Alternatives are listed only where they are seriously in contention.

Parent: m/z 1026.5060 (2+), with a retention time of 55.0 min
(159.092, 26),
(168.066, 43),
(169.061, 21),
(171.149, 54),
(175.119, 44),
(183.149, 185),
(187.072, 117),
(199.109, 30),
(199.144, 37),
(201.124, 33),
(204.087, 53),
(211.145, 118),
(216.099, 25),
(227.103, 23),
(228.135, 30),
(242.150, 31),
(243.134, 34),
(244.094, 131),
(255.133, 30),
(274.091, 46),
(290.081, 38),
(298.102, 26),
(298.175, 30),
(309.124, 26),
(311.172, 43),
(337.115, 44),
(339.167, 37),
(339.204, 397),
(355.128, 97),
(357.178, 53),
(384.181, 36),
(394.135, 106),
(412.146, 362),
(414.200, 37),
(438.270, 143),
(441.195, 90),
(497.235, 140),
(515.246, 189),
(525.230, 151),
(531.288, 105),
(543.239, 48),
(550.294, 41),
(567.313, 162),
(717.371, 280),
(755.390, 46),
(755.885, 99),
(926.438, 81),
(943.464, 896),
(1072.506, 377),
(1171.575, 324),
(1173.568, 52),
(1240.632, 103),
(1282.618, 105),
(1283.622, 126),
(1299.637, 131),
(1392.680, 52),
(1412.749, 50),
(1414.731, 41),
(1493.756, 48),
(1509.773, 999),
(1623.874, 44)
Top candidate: EGEGGLPLQVEPEWRNEL [90%]
Elemental formula: C90H138N24O31; Mass error: +0.7 ppm; Cleavages seen: 8 of 17; Protein match: Putative helicase MOV-10 (Mov10, P23249); Taxon: Mus musculus; Residues the ladder does not order: E1-G2, E3-L6, P7-L8, P12-E13, R15-L18
Peak labels:
imm(W)	159.092
b(2)-H2O	169.061
int(LP-CO)	183.149
b(2)	187.072
int(EP-CO)	199.109
int(LP)	211.145
int(NE-CO)	216.099
int(EP)	227.103
int(QV)	228.135
int(LQ)	242.150
y(2)-H2O	243.134
int(NE)	244.094
b(3)-H2O	298.102
int(PLQ)	339.204
b(4)-H2O	355.128
y(3)-H2O	357.178
b(5)-H2O	412.146
int(PLQV)	438.270
a(6)	515.246
b(6)-H2O	525.230
y(4)	531.288
b(6)	543.239
int(PLQVE)	567.313
y(5)	717.371
y(12)(2+)	755.390
y(7)-NH3	926.438
y(7)	943.464
y(8)	1072.506
y(9)	1171.575
y(10)-NH3	1282.618
y(10)-NH3 13C	1283.622
y(10)	1299.637
y(12)	1509.773

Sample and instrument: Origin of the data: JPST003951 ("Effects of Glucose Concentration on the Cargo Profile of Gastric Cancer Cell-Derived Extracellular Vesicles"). Source organism: Mus musculus. The sample: strain: GAN-KP gastric cancer cells; material: extracellular vesicles from conditioned medium. Enzyme used for proteolysis: trypsin. Spectra from Q Exactive.